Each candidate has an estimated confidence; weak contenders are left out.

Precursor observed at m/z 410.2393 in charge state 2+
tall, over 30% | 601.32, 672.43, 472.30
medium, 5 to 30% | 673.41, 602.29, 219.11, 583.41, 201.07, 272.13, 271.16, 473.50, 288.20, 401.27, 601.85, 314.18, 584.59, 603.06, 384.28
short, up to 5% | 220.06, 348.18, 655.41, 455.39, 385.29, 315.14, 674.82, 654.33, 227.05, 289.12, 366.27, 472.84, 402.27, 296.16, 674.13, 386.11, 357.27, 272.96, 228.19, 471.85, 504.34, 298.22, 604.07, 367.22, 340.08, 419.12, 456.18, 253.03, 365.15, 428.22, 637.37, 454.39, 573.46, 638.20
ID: FAEALLR
Match confidence: near certain
Chemical formula: C38H62N10O10; Calculated mass: 818.4650 Da; Precursor error: -1.2 ppm; Backbone bonds with an ion: 4 of 6; From protein: Ribosomal RNA small subunit methyltransferase G (At2g45990, A0A178W200); Organism: Arabidopsis thaliana; Neutral mass: 818.464 Da; Residues whose order the peaks leave open: A4-L5, L6-R7
Explained peaks: 601.32 -> y5, 672.43 -> y6, 472.30 -> y4, 673.41 -> y6 isotope, 219.11 -> b2, 583.41 -> y5-H2O, 201.07 -> b2-H2O, 271.16 -> y2-NH3, 288.20 -> y2, 584.59 -> y5-H2O isotope, 384.28 -> y3-NH3, 348.18 -> b3, 655.41 -> y6-NH3, 455.39 -> y4-NH3, 654.33 -> y6-H2O

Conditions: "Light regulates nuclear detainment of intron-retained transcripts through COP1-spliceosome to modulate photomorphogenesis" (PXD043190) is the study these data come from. The sample derives from Arabidopsis thaliana. Experimental condition: genotype: DCS5 overexpression (YFP tag); treatment: immunoprecipitation bait DCS5 (YFP tag). Protein digestion was performed with trypsin. Fragmentation by HCD; spectra measured on Orbitrap Fusion. Fragment tolerance: 0.5 m/z.